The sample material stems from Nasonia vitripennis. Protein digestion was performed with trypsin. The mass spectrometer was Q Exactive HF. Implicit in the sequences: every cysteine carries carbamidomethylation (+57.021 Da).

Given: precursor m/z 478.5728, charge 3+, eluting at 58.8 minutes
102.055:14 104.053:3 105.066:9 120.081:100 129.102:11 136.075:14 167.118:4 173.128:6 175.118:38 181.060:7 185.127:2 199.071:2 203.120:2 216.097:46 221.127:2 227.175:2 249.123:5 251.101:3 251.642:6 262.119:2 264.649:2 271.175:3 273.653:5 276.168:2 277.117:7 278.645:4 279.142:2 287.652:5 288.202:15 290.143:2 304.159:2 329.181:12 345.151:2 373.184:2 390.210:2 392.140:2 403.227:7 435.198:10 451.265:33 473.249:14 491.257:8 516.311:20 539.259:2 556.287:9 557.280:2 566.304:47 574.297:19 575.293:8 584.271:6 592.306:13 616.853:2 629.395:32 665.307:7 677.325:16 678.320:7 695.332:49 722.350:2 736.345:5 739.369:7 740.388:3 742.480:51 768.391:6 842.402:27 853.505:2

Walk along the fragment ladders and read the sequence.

The 3+ precursor ion, m/z 478.5728, has neutral mass 1432.697 Da.

The y-ion series, read from the C-terminus, with a start of 19.018 (water plus a proton):
y1 175.118: +156.100 = R
y2 288.202: +113.084 = L/I
y3 451.265: +163.063 = Y
y5 695.332: +244.067 = a gap that fits D + E (order open)
y6 842.402: +147.070 = F
From the final y ion to the whole peptide (MH+): 591.30 = a gap, not read here

b ladder (N-terminus first), start = proton (1.007):
b2 276.168: +275.161 = a gap that fits F + K (order open)
b3 390.210: +114.042 = N
b4 491.257: +101.047 = T
b5 592.306: +101.049 = T
b6 739.369: +147.063 = F

Putting the steps together: <275.161>NTTF<244.067>YLR. This is not a full sequence. I and L are not distinguished.

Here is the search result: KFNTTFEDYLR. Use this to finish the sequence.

275.161 Da is KF, whose residues add up to 275.163.
244.067 Da is ED, whose residues add up to 244.070.
Calculated mass 1432.699 Da; observed 1432.697 Da.

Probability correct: 0.99
Assignments: 175.118 is y(1)+, 288.202 is y(2)+, 451.265 is y(3)+, 695.332 is y(5)+, 842.402 is y(6)+, 276.168 is b(2)+, 390.210 is b(3)+, 491.257 is b(4)+, 592.306 is b(5)+, 739.369 is b(6)+, 271.175 is y(2)-NH3+, 677.325 is y(5)-H2O+, 373.184 is b(3)-NH3+, 473.249 is b(4)-H2O+, 574.297 is b(5)-H2O+, 287.652 is b(5)-H2O++, 722.350 is b(6)-NH3+, 221.127 is int(TF-CO), 249.123 is int(TF), 262.119 is int(FN), 277.117 is int(FE), 392.140 is int(FED), 102.055 is Imm-E, 120.081 is Imm-F, 136.075 is Imm-Y
Likely interfering peptide: SQLLILDR (2+, m/z 479.29): 216.097 is b(2)+, 290.143 is y(2)+, 329.181 is b(3)+, 403.227 is y(3)+, 516.311 is y(4)+, 629.395 is y(5)+, 742.480 is y(6)+